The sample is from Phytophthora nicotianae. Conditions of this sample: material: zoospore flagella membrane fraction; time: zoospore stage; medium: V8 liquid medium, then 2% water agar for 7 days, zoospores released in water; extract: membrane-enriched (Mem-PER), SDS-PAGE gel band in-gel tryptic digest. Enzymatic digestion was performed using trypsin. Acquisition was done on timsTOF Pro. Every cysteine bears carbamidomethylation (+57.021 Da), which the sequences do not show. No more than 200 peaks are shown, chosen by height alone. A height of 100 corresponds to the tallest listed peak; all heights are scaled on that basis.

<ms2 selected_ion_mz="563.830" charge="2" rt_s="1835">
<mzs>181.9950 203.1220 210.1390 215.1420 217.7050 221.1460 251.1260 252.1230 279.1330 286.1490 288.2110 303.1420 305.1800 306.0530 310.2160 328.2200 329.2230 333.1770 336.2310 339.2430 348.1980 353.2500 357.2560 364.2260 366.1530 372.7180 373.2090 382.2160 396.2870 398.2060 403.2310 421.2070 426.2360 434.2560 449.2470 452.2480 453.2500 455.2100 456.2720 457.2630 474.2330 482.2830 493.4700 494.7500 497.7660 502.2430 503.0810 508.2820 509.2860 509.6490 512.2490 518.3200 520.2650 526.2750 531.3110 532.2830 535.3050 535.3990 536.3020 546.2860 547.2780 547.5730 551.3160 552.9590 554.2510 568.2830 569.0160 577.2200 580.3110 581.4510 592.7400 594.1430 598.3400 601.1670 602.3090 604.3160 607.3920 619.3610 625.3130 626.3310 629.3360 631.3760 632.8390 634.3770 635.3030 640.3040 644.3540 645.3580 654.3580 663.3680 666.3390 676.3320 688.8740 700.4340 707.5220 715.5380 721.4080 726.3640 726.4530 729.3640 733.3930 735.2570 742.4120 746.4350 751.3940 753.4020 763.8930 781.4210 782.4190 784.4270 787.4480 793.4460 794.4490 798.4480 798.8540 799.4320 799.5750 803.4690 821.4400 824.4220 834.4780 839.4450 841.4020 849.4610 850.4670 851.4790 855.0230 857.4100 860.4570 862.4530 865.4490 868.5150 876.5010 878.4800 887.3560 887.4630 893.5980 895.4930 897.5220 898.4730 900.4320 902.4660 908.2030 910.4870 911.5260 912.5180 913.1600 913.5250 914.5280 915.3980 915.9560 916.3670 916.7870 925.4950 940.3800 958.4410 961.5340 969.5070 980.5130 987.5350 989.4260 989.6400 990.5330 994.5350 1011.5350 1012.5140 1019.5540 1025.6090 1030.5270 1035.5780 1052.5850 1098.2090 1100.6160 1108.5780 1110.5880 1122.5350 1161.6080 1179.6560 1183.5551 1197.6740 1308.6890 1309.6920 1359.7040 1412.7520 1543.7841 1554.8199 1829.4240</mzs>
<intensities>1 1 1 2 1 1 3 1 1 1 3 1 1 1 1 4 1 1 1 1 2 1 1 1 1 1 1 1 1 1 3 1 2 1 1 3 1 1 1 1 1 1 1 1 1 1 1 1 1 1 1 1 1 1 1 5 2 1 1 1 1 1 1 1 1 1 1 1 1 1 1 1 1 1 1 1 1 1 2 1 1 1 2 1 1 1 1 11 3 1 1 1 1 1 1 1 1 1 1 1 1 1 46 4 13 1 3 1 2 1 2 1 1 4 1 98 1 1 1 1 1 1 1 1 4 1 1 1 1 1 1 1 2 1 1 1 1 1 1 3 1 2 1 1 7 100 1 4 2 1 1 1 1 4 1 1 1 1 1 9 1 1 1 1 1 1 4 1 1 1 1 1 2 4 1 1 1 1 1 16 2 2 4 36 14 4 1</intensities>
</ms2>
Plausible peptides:
1. TILGPIEN[Deamidated]IR (95%)
Mods: deamidation on N8; Formula: C50H87N13O16; Matched intensity: 50%; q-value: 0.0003; Order not fixed by the main ion series: I6-E7, N8-R10
Fragment matches: 403.23 y3 +N[Deamidated]IR; 645.36 y5 +IE; 742.41 y6 +P; 799.43 y7 +G; 912.52 y8 +L; 1025.61 y9 +I; 215.14 b2 +TI; 328.22 b3 +L; 781.42 y7-H2O; 895.49 y8-NH3; 310.22 b3-H2O; 821.44 b8-H2O; 329.22 b3 isotope; 913.53 y8 isotope; 914.53 y8 2nd isotope